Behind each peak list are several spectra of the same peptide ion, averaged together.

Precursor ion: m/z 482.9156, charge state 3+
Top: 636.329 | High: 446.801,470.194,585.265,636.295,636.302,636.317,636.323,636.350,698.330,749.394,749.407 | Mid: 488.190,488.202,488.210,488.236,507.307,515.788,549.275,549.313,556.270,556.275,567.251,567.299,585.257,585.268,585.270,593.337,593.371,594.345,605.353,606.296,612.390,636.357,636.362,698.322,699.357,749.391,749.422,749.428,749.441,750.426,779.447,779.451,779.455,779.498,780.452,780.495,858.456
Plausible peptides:
- ESEAAPLISDSLSK | 0.90
Chemical formula: C61H103N15O25
Monoisotopic mass: 1445.7250 Da
Backbone bonds with an ion: 6 of 13
What each peak is:
m/z 470.19: b5-18
m/z 488.20: b5
m/z 515.79: y10(2+)
m/z 549.28: y5
m/z 567.25: b6-18
m/z 585.26: b6
m/z 636.32: y6
m/z 698.33: b7
m/z 749.41: y7

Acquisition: Sample organism: Zea mays. MS/MS fragmentation: CID.